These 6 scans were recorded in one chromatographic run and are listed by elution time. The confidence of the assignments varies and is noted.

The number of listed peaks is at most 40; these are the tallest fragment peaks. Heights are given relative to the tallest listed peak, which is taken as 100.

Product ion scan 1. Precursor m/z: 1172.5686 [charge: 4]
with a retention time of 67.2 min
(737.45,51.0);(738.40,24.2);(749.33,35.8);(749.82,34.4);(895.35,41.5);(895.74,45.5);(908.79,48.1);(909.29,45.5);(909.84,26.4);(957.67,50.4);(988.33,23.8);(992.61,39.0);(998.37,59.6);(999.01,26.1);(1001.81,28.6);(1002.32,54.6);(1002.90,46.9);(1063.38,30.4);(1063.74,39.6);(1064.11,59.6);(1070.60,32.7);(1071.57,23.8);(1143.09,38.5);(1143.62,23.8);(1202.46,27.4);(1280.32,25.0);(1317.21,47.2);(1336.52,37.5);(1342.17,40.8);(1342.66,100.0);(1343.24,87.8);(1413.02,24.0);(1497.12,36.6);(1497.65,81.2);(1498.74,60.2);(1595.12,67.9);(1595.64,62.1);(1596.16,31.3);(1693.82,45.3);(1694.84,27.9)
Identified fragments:
ion	m/z
y4	737.45
y7	1070.60
y11	1497.65
y11²⁺	749.33
y13	1693.82
y20²⁺	1342.66
y20³⁺	895.35
b14²⁺	908.79
b15²⁺	1001.81
b21²⁺	1280.32
b22²⁺	1497.12
b22³⁺	998.37
b24²⁺	1595.12
b31³⁺	1317.21
b24³⁺ or y14²⁺	1063.74
y4 13C	738.40
y7 13C	1071.57
y11 13C	1498.74
y13 13C	1694.84
Proposed sequence: [+304.2071]-HYTC[+57.0215]YGAGDEEGGDWPC[+57.0215]AAGTK[+304.2071]PVPSQDGYLGTQK[+304.2071] selected as M+2, 0.60; something else, 0.40

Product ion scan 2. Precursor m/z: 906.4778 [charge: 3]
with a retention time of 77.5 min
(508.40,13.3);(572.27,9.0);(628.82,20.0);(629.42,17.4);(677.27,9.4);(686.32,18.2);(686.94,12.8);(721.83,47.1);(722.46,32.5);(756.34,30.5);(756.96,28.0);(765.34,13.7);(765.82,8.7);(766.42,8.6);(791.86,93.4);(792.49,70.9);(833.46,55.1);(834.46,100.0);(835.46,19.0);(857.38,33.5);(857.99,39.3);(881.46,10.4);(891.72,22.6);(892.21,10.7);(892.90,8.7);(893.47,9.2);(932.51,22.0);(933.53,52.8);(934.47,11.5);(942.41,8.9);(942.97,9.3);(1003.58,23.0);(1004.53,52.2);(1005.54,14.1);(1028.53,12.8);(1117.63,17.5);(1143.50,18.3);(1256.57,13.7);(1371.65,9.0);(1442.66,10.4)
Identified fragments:
ion	m/z
y2	508.40
y5	834.46
y6	933.53
y7	1004.53
y8	1117.63
b6	881.46
b7	1028.53
b8	1143.50
b9	1256.57
b10	1371.65
b10²⁺	686.32
b11	1442.66
b11²⁺	721.83
b12²⁺	765.34
b14²⁺	857.38
b16²⁺	942.97
b10-H2O²⁺	677.27
b12-H2O²⁺	756.34
b13-H2O²⁺	791.86
y5 13C	835.46
y6 13C	934.47
y7 13C	1005.54
Proposed sequence: [+304.2071]-TTTGTDFDLDASAIAVNTQ[-17.0265]GK[+304.2071], 0.35; [+304.2071]-TTTGTDFDLDASAIAVN[-17.0265]TQGK[+304.2071], 0.35; something else, 0.30
The doubt is over which residue is modified.

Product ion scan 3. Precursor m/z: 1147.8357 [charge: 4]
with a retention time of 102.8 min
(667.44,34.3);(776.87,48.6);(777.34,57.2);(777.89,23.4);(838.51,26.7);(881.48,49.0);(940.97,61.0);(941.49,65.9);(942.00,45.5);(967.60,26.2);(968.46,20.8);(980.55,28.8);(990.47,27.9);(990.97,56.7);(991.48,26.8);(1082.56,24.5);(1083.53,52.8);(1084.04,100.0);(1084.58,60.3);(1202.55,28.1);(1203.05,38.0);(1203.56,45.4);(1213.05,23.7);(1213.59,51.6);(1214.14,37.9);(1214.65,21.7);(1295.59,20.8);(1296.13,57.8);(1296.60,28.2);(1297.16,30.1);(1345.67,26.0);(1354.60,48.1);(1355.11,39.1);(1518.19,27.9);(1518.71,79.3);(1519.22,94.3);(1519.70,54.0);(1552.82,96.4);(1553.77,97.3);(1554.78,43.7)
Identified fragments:
ion	m/z
y3	667.44
y5	881.48
y6	980.55
y16²⁺	990.47
y20²⁺	1213.59
y26²⁺	1518.71
b5	838.51
b6	967.60
b12	1552.82
b23²⁺	1354.60
b21-H2O²⁺	1202.55
b22-H2O²⁺	1295.59
b23-H2O²⁺ or b23-NH3²⁺	1345.67
b6 13C	968.46
b12 13C	1553.77
Proposed sequence: [+304.2071]-FTTAIEGGEDQVPDVAEVGTTWVPQFAETGGLVDVTDK[+304.2071] selected as M+1, 0.60; [+304.2071]-FTTAIEGGEDQ[+0.9840]VPDVAEVGTTWVPQFAETGGLVDVTDK[+304.2071], 0.25; something else, 0.15
A deamidated peptide is hard to tell from a heavier isotope of the unmodified one.

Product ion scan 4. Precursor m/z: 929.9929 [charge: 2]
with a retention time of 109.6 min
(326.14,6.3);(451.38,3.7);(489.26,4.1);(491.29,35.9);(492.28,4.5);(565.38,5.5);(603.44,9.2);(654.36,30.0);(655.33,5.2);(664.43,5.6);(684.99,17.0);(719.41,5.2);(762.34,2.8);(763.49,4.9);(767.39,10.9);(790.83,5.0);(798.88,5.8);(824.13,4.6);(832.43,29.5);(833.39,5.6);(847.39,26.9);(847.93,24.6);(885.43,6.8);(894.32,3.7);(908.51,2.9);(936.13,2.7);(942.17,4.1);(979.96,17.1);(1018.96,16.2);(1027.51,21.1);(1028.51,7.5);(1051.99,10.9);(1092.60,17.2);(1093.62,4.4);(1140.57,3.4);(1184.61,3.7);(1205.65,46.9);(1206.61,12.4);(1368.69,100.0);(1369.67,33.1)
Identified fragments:
ion	m/z
y5	654.36
y6	767.39
y8	1027.51
y9	1140.57
y11	1368.69
b4	719.41
b5	832.43
b7	1092.60
b8	1205.65
y4 or b2	491.29
y5 13C	655.33
b5 13C	833.39
y8 13C	1028.51
b7 13C	1093.62
b8 13C	1206.61
y11 13C	1369.67
Proposed sequence: [+304.2071]-DAVELPYLYPDLF, 0.99

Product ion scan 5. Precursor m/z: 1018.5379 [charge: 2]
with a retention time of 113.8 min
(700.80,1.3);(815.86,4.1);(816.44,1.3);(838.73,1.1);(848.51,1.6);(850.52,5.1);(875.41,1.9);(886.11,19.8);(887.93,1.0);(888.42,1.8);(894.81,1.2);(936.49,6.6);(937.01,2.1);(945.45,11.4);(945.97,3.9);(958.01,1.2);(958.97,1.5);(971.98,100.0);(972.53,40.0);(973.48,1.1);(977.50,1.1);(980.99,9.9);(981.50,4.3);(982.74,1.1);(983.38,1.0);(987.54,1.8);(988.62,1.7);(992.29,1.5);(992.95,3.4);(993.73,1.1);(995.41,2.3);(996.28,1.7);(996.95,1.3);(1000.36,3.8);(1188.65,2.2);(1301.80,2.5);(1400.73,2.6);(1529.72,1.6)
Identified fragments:
ion	m/z
b9	1188.65
b10	1301.80
b11	1400.73
Proposed sequence: [+304.2071]-DDVAAVLAELVETSATAG, 0.90

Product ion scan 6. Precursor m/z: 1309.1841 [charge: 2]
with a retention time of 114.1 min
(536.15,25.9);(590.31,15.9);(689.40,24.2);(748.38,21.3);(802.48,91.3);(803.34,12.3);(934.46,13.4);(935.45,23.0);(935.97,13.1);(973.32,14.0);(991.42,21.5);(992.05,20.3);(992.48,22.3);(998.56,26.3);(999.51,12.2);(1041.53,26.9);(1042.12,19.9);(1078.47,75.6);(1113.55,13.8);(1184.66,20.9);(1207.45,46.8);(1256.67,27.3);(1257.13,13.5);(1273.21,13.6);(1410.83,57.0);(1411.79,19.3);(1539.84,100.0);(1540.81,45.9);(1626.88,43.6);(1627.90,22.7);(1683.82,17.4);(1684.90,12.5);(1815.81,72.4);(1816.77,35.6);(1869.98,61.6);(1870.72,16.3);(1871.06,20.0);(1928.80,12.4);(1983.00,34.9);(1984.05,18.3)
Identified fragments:
ion	m/z
y5	536.15
y7	748.38
y8	934.46
y9	991.42
y10	1078.47
y11	1207.45
y17	1815.81
y18	1928.80
b3	590.31
b4	689.40
b5	802.48
b7	998.56
b8	1113.55
b9	1184.66
b11	1410.83
b12	1539.84
b13	1626.88
b14	1683.82
b15	1869.98
b16	1983.00
y9-H2O	973.32
b5 13C	803.34
b7 13C	999.51
b11 13C	1411.79
b12 13C	1540.81
b13 13C	1627.90
b14 13C	1684.90
y17 13C	1816.77
b16 13C	1984.05
Proposed sequence: [+304.2071]-VADVLPVDALLESGWLVEDGES, 0.99

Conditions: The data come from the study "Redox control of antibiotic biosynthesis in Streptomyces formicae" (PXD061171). The sample was prepared from Streptomyces formicae. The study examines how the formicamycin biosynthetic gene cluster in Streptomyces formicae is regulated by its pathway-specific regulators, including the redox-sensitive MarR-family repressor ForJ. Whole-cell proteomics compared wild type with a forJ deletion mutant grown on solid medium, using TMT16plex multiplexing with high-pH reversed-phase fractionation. Sample conditions: material: whole-cell biomass; medium: SFM agar; time: 5 days growth. Enzyme: trypsin. Recorded with CID fragmentation (instrument: Orbitrap Eclipse). Fragment masses are of low resolution, good to about 0.5 m/z.